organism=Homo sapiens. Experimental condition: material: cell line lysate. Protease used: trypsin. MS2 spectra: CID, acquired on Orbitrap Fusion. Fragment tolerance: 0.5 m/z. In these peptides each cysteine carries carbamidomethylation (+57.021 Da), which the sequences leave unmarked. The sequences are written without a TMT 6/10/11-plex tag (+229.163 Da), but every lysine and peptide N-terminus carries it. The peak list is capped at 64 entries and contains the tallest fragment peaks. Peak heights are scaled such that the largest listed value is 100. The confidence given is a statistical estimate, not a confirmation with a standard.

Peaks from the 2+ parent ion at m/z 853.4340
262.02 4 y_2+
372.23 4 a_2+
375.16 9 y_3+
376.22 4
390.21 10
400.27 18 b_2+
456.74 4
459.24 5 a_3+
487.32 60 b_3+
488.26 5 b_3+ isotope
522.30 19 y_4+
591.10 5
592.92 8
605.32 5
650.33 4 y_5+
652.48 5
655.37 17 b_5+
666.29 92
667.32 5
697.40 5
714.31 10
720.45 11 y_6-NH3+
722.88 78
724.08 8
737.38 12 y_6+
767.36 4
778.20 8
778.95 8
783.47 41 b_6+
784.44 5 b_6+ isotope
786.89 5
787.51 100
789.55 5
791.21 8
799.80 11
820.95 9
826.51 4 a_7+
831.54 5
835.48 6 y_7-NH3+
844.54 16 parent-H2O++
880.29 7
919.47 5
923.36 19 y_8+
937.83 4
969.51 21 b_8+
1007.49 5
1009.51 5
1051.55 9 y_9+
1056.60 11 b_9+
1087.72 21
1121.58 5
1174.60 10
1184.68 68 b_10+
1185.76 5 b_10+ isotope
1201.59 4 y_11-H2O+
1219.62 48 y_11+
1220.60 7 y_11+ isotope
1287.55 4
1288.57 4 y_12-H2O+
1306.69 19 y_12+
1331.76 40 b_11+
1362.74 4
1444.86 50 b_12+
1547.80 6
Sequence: GLSPAQADSQFLEN
Confidence in the match: 0.99
Calculated monoisotopic mass: 1704.8522 Da
Error: +0.7 ppm
Intensity explained: 53%
Bond coverage: 9 of 13
Precursor neutral mass: 1704.853 Da
Peptide ends: one end was not made by the enzyme